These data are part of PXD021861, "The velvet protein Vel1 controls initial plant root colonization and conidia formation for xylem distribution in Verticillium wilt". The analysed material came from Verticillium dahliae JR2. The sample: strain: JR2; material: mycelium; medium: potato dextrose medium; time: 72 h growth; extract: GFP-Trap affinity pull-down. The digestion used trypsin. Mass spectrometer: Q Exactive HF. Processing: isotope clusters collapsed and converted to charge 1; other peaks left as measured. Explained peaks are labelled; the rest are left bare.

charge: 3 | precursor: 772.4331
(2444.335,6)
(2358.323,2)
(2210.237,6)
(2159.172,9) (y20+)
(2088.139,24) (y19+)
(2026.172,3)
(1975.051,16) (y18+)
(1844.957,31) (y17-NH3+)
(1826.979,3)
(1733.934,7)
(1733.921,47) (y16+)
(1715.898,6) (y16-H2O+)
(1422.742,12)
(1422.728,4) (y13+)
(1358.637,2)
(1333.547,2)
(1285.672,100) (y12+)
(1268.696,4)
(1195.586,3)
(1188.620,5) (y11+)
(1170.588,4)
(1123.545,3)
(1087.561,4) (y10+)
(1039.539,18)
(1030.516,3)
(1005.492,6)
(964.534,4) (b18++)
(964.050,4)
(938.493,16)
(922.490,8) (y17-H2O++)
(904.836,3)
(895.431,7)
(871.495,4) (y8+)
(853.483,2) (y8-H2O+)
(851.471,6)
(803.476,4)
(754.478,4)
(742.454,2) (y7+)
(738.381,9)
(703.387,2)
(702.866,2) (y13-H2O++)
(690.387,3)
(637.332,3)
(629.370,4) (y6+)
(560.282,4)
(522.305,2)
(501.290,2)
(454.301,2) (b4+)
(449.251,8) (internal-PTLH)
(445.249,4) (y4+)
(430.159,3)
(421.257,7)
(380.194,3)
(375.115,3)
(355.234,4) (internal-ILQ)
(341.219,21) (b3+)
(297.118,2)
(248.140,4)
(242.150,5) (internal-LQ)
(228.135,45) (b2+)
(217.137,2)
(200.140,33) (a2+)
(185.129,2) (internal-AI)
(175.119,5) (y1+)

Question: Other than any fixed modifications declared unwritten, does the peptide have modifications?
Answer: Yes, the peptide bears carbamidomethylation on the N-terminus.

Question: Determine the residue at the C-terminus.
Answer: R, arginine.

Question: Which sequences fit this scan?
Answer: {"[Carbamidomethyl]-VAILQPTLHPTSEELAIGNVR": 0.90}

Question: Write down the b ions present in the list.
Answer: b2, b3, b4 and b18.

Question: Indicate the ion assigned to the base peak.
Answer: The m/z 1285.672 peak is y12+, meaning the last 12 residues (PTSEELAIGNVR), charge 1+.